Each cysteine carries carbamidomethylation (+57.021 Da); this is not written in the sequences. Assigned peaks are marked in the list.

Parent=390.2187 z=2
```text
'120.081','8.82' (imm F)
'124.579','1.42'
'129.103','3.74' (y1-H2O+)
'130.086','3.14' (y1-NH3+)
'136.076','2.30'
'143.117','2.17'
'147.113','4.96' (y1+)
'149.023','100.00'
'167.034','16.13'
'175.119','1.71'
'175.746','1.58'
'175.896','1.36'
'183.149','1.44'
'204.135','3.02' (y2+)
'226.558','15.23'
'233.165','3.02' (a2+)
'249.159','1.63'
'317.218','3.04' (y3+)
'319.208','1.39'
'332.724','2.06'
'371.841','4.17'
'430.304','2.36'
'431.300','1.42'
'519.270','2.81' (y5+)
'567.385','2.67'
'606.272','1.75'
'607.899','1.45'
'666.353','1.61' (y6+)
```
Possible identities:
1. LFDSIGK (confidence 98%)
Formula: C36H58N8O11; Calculated monoisotopic mass: 778.4225 Da; Explained intensity: 17%; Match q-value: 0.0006; Neutral mass: 778.423 Da; Residues whose order the peaks leave open: D3-S4

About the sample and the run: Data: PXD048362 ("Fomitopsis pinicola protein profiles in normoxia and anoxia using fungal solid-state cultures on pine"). The sample comes from Fomitopsis pinicola. The enzyme used for digestion was trypsin. Instrument: Orbitrap Exploris 480.